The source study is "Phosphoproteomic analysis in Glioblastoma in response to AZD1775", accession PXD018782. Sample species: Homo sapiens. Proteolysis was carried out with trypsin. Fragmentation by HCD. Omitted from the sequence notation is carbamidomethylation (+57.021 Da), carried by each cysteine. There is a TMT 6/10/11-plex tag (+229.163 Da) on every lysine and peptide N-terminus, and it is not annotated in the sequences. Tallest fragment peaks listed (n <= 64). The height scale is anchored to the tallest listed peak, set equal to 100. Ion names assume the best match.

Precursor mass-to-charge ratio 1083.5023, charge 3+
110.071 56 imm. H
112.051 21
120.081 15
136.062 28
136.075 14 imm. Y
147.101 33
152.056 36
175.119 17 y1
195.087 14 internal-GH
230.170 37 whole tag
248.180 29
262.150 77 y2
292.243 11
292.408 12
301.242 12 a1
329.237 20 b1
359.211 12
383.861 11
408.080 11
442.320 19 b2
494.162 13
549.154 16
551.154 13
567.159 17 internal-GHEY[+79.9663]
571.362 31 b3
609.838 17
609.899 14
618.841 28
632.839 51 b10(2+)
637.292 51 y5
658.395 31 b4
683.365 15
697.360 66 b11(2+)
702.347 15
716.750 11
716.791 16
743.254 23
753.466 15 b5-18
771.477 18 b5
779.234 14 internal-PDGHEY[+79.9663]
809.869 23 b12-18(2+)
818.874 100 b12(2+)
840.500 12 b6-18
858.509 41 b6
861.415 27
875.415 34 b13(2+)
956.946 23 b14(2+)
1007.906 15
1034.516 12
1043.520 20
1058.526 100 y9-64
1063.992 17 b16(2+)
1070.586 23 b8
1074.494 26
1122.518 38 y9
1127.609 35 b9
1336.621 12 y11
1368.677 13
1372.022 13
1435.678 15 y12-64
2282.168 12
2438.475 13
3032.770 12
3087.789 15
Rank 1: VIESISPDGHEY[+79.9663]IYVDPM[+15.9949]QLPYDSR (confidence 98%)
Theoretical neutral mass: 3247.4988 Da; Cleavages seen: 17 of 24; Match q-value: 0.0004; Source protein: Platelet-derived growth factor receptor alpha (PDGFRA, P16234); Position in protein: 561-585